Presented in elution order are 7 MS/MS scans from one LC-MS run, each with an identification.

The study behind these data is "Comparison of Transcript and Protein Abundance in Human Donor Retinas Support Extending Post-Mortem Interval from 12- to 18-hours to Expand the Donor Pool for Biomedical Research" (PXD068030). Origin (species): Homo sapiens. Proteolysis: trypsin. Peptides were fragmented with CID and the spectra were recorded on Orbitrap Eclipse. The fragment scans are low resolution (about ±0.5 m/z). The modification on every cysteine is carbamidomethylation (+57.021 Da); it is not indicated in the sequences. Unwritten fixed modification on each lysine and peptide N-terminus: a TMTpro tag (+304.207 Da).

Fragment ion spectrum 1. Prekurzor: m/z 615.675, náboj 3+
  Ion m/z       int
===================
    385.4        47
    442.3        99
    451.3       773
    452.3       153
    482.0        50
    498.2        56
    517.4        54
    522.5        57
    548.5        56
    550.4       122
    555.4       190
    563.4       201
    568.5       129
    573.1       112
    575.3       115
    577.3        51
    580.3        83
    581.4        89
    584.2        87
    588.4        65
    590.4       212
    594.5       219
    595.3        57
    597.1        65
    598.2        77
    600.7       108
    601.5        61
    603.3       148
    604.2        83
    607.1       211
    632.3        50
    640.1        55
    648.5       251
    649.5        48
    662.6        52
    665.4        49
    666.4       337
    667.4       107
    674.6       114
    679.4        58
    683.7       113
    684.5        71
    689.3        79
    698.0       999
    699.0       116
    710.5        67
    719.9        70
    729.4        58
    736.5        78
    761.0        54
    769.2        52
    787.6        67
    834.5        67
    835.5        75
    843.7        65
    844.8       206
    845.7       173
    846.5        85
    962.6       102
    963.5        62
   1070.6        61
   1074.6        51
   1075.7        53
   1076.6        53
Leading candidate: DVFPAQM(ox)EGVK
Conf.: 99%
Matched peaks:
y1 +K	451.3
y2 +V	550.4
y4 +EG	736.5
y5++ +M(ox)	442.3
b3 +DVF	666.4
b5 +PA	834.5
b6 +Q	962.6
b7++ +M(ox)	555.4
b10++ +EGV	698.0
y8-H2O++	581.4
y8++ or y3-NH3	590.4
b9++ or b3-H2O	648.5
y1 isotope	452.3
b3 isotope	667.4
b6 isotope	963.5

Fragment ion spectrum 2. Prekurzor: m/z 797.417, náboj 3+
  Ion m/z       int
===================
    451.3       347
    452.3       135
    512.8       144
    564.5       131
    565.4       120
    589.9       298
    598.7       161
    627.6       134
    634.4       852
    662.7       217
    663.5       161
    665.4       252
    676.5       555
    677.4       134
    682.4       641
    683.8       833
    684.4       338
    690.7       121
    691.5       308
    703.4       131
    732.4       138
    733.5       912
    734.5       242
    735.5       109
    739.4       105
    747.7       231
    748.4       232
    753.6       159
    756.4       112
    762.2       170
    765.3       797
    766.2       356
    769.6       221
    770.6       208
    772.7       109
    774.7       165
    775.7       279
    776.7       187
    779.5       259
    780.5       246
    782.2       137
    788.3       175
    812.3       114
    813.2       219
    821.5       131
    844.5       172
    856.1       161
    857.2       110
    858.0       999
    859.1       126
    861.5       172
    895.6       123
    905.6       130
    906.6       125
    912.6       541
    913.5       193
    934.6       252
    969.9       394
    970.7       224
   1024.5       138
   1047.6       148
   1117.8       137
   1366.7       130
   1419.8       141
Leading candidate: MEEACGTIAVYQGPQK
Conf.: 90%
Matched peaks:
y1 +K	451.3
y3 +PQ	676.5
y4 +G	733.5
y5 +Q	861.5
y6 +Y	1024.5
y6++	512.8
b8++	598.7
b9++ +A	634.4
b10 +V	1366.7
b10++	683.8
b13++ +YQG	858.0
y5-NH3	844.5
b11-H2O++	756.4
b4 or b11++	765.3
y1 isotope	452.3
y3 isotope	677.4
y4 isotope	734.5

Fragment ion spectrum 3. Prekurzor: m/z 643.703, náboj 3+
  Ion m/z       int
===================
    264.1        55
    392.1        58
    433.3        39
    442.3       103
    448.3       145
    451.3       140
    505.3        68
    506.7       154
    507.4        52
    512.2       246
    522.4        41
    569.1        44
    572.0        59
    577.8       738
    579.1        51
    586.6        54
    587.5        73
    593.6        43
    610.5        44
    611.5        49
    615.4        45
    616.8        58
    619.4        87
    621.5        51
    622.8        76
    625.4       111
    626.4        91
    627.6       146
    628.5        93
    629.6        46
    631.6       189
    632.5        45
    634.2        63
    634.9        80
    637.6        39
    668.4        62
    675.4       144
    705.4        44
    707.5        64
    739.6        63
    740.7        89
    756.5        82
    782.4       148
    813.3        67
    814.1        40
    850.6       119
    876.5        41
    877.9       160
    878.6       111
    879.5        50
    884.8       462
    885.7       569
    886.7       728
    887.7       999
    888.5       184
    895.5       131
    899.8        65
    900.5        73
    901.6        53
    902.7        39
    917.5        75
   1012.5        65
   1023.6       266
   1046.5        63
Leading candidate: LQEIEEFKER
Conf.: 90%
Matched peaks:
y4++	442.3
y5 +E	1012.5
y5++	506.7
y9++	756.5
b3 +LQE	675.4
b5 +IE	917.5
b6 +E	1046.5
b9++ +FKE	877.9

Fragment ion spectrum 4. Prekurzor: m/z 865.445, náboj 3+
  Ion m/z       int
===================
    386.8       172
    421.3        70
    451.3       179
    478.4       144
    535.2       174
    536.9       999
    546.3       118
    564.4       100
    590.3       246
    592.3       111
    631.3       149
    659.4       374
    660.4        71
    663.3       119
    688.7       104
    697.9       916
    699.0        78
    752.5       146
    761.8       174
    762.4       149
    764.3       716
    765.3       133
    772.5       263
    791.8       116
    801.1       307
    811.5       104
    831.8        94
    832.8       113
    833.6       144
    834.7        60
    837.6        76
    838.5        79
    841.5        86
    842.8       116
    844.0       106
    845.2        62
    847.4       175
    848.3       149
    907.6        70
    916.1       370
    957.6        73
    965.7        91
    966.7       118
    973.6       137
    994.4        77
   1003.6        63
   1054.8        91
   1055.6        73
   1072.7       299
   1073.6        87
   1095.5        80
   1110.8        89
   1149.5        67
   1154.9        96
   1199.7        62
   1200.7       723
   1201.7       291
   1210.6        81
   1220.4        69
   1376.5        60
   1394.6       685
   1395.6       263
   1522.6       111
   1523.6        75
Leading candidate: GALILSNVQPSDTMVTQCEAR
Conf.: 99%
Matched peaks:
y4	535.2
y5 +Q	663.3
y6 +T	764.3
y8 +MV	994.4
y9 +T	1095.5
y12 +PSD	1394.6
y12++	697.9
y13 +Q	1522.6
y13++	761.8
y14++ +V	811.5
b3 +GAL	546.3
b4 +I	659.4
b5 +L	772.5
b5++	386.8
b7 +SN	973.6
b8 +V	1072.7
b8++	536.9
b9 +Q	1200.7
b13++	801.1
b15++ +MV	916.1
b16++ +T	966.7
b18++ +QC	1110.8
y12-H2O	1376.5
b6-H2O	841.5
b16-H2O++	957.6
y10 or b20++	1210.6
b4 isotope	660.4
y6 isotope	765.3
b8 isotope	1073.6
b9 isotope	1201.7
y12 isotope	1395.6
y13 isotope	1523.6

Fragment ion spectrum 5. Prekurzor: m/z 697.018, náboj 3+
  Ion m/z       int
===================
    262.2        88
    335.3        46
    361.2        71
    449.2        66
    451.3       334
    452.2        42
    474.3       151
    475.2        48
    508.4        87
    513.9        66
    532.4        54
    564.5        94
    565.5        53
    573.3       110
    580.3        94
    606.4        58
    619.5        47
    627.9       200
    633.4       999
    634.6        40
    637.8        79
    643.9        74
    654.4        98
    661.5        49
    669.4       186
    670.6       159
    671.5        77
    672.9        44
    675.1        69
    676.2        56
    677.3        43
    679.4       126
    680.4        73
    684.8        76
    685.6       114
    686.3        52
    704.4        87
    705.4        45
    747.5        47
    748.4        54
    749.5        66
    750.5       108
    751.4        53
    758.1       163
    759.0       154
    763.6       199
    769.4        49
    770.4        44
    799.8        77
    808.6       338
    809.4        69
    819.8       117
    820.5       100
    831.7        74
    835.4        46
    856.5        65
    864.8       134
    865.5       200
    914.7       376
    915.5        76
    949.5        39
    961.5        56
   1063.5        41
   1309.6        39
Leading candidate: YSVDQENNMMVLVSR
Conf.: 90%
Matched peaks:
y2 +SR	262.2
y3 +V	361.2
y4 +L	474.3
y5 +V	573.3
y6 +M	704.4
y7 +M	835.4
y8 +N	949.5
y9 +N	1063.5
y9++	532.4
b3 +YSV	654.4
b4 +D	769.4
b8++	627.9
b11++ +MMV	808.6
b12++ +L	864.8
b13++ +V	914.7
y6 isotope	705.4

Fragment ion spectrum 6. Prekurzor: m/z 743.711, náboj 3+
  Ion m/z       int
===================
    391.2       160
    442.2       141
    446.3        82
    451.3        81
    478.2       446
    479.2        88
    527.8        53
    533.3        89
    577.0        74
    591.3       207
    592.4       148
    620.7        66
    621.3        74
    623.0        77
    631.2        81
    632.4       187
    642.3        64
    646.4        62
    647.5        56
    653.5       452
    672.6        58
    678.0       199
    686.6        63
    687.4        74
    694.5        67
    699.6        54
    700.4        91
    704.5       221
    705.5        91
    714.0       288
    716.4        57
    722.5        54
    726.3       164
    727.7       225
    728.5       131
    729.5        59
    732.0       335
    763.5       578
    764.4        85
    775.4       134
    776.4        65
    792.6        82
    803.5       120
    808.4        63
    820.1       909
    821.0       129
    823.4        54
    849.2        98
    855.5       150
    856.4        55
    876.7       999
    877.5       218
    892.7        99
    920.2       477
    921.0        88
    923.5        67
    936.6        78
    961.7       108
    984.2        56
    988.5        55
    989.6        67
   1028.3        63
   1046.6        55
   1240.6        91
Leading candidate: QEFVDMEGWVLLSTDR
Conf.: 99%
Matched peaks:
y3 +TDR	391.2
y4 +S	478.2
y5 +L	591.3
y6 +L	704.5
y7 +V	803.5
y8 +W	989.6
y9 +G	1046.6
y11++ +ME	653.5
b4	808.4
b5 +D	923.5
b8 +MEG	1240.6
b9++ +W	714.0
b10++ +V	763.5
b11++ +L	820.1
b12++ +L	876.7
b13++ +S	920.2
y6-NH3	687.4
b14-H2O++	961.7
y4 isotope	479.2
y6 isotope	705.5

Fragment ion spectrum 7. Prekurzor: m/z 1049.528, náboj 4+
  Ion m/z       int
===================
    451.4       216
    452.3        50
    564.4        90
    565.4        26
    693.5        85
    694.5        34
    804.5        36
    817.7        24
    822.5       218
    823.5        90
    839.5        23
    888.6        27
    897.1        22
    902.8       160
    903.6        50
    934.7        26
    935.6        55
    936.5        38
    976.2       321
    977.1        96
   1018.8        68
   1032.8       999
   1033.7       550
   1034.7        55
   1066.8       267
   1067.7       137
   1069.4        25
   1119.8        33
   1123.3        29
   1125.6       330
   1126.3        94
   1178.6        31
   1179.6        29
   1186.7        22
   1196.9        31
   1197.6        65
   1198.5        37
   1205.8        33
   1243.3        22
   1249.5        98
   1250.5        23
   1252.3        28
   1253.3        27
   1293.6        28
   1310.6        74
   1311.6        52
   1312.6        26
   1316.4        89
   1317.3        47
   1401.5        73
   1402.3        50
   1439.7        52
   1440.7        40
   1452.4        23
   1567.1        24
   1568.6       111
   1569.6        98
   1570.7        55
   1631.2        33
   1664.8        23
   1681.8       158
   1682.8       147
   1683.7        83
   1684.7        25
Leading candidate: LCSEMEELAEHGIFLPPNMQGLTDDQIEELK
Conf.: 99%
Matched peaks:
y1 +K	451.4
y2 +L	564.4
y3 +E	693.5
y4 +E	822.5
y5 +I	935.6
y7 +DQ	1178.6
y8 +D	1293.6
y16++	1066.8
y17++ +L	1123.3
y18++ +F	1196.9
b13++	902.8
b14++ +F	976.2
b15++ +L	1032.8
b18++ +PPN	1186.7
b19++ +M	1252.3
b20++ +Q	1316.4
b22++ +GL	1401.5
y4-H2O	804.5
y1 isotope	452.3
y2 isotope	565.4
y3 isotope	694.5
y4 isotope	823.5
y5 isotope	936.5
y7 isotope	1179.6